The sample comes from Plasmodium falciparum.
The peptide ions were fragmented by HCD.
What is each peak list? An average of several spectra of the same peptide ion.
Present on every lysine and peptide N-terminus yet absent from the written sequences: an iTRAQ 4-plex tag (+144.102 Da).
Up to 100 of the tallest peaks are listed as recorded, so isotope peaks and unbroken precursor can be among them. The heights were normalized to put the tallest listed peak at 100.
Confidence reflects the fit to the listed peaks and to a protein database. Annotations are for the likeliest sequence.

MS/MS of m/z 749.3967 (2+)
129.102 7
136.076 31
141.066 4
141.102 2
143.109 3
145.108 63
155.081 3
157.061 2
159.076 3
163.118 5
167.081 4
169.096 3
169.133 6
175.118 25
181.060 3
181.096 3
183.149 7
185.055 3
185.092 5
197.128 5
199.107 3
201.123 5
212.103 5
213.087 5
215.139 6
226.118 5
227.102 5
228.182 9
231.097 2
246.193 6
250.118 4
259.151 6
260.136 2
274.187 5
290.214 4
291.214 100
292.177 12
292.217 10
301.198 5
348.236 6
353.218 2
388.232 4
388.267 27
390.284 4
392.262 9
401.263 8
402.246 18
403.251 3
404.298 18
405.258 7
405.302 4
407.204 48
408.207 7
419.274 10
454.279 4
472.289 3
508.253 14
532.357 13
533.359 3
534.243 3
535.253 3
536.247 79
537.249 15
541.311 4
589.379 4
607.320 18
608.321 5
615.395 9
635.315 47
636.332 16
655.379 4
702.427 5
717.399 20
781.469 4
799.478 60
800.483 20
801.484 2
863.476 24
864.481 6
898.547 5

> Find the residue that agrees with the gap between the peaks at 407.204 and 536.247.
Observed 129.043, residue mass 129.043, matched to glutamate (E).

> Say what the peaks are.
145.11 -> cleaved tag, 167.08 -> internal PS-H2O, 169.13 -> internal VP-CO, 185.09 -> internal PS, 197.13 -> internal VP, 274.19 -> y(1)-NH3, 291.21 -> y(1), 292.18 -> b(1), 292.22 -> y(1) isotope, 401.26 -> y(2)-H2O, 402.25 -> y(2)-NH3, 403.25 -> y(2)-NH3 isotope, 407.20 -> b(2), 408.21 -> b(2) isotope, 419.27 -> y(2), 508.25 -> a(3), 532.36 -> y(3), 533.36 -> y(3) isotope, 536.25 -> b(3), 537.25 -> b(3) isotope, 607.32 -> a(4), 608.32 -> a(4) isotope, 615.40 -> y(4)-CH4SO, 635.32 -> b(4), 702.43 -> y(5)-CH4SO, 717.40 -> precursor-CH4SO 2+, 799.48 -> y(6)-CH4SO, 800.48 -> y(6)-CH4SO isotope, 801.48 -> y(6)-CH4SO 2nd isotope, 863.48 -> y(6), 864.48 -> y(6) isotope, 898.55 -> y(7)-CH4SO

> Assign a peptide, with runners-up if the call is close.
FDEVPSM(+15.99)LQK (confidence 0.99)